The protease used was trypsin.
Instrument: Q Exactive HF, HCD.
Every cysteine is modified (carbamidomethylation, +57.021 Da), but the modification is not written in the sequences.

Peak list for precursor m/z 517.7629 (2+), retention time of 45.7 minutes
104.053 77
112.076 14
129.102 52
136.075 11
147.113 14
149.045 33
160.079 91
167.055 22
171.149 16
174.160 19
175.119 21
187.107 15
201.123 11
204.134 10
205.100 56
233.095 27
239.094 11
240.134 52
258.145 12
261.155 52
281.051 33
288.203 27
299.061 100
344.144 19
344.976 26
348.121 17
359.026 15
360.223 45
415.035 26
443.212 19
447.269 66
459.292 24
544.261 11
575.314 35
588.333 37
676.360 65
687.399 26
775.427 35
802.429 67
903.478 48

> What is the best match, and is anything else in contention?
MTDVEVVGGK
Conf.: 0.99

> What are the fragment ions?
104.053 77 immonium M
112.076 14 ?
129.102 52 y1-H2O
136.075 11 ?
147.113 14 y1
149.045 33 ?
160.079 91 ?
167.055 22 ?
171.149 16 ?
174.160 19 ?
175.119 21 ?
187.107 15 y2-NH3
201.123 11 ?
204.134 10 y2
205.100 56 a2
233.095 27 b2
239.094 11 ?
240.134 52 ?
258.145 12 ?
261.155 52 y3
281.051 33 ?
288.203 27 ?
299.061 100 ?
344.144 19 int DVE
344.976 26 ?
348.121 17 b3
359.026 15 ?
360.223 45 y4
415.035 26 ?
443.212 19 int DVEV
447.269 66 ?
459.292 24 y5
544.261 11 ?
575.314 35 ?
588.333 37 y6
676.360 65 ?
687.399 26 y7
775.427 35 ?
802.429 67 y8
903.478 48 y9

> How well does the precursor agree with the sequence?
We calculate m/z 517.7630, so the error is -0.1 ppm.

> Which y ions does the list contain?
y1, y2, y3, y4, y5, y6, y7, y8 and y9.

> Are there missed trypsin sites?
Missed cleavages: none.

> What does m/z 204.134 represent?
The signal at m/z 204.134 is annotated y2: the last 2 residues (GK), charge 1+.